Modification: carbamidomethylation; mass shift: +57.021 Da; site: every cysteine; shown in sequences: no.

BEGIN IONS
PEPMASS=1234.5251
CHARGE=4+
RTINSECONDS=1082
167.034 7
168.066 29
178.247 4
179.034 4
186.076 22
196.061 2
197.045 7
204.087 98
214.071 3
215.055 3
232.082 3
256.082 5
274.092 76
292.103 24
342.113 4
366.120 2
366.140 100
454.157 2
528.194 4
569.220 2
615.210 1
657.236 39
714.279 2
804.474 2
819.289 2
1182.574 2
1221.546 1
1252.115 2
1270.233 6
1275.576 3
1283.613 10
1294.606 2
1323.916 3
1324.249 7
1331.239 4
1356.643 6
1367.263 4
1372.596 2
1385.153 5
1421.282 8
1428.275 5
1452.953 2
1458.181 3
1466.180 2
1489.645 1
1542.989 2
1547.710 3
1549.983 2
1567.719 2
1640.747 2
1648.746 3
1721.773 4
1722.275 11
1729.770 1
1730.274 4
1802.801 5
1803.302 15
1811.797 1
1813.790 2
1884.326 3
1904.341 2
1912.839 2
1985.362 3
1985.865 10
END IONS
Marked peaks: no ion series assigned
Peptide call: no confident match

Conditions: The sample comes from Homo sapiens. The protease used was trypsin. Spectra from Orbitrap Fusion Lumos, fragmentation method HCD.